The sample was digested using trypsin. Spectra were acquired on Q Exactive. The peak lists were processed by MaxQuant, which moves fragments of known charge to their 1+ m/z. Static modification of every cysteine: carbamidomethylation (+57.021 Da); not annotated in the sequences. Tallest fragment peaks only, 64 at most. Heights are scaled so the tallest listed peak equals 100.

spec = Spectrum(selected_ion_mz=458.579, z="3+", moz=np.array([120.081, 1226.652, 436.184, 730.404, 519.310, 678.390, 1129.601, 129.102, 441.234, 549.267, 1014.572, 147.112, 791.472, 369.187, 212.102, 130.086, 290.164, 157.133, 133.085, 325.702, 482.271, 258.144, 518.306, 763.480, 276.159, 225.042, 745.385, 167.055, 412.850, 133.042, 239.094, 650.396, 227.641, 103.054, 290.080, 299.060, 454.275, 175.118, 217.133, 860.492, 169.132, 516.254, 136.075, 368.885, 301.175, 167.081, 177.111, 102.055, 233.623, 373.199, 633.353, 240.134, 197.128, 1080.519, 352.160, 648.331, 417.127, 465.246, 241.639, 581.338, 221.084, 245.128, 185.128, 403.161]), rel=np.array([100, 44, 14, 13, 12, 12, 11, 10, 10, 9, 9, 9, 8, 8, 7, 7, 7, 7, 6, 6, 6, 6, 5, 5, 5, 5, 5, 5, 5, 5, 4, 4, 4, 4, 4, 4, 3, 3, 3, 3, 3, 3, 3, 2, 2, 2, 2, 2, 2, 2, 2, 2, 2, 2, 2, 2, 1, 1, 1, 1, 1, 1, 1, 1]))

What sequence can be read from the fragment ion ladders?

Neutral precursor mass: 1372.715 Da, from m/z 458.579 at charge 3+.

In the y series, reading runs from the C-terminus and begins at water plus a proton (19.018):
y1 147.112: +128.094 = K
y3 436.184: +289.072 = a gap consistent with C(+57.02) + E
y4 549.267: +113.083 = L/I
y5 648.331: +99.064 = V
y6 745.385: +97.054 = P
y8 1014.572: +269.187 = a gap consistent with L/I + R
y9 1129.601: +115.029 = D
y10 1226.652: +97.051 = P
Last y ion to whole peptide (MH+): 147.07 = F

b series, N-terminal end first, starting from the mass of a proton (1.007):
b2 245.128: +244.121 = a gap consistent with F + P, or L/I + M
b4 516.254: +271.126 = a gap consistent with D + R

b 516.254 plus y 1014.572 differs from the neutral mass plus two protons by 156.10 = R
b 516.254 plus y 745.385 differs from the neutral mass plus two protons by 113.09 = L/I

These singly charged ions give only part of the sequence: FPDRLPVL(289.072 Da)K. L stands for leucine or isoleucine, which have the same mass.

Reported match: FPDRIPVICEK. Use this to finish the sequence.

The gap of 289.072 is C(+57.02)E, calculated 289.073.
Calculated mass 1372.717 Da; observed 1372.715 Da.

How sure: 99%
Peak labels: 120.081 -> F immonium, 1226.652 -> y10, 436.184 -> y3, 678.390 -> internal PDRIPV, 1129.601 -> y9, 129.102 -> y1-H2O, 549.267 -> y4, 1014.572 -> y8, 147.112 -> y1, 369.187 -> internal PDR, 130.086 -> y1-NH3, 482.271 -> internal PDRI, 258.144 -> y2-H2O, 745.385 -> y6, 133.042 -> C(cam) immonium, 290.080 -> internal CE, 217.133 -> a2, 169.132 -> internal PV-CO, 516.254 -> b4, 102.055 -> E immonium, 373.199 -> y6^2, 197.128 -> internal PV, 648.331 -> y5, 245.128 -> b2, 403.161 -> internal ICE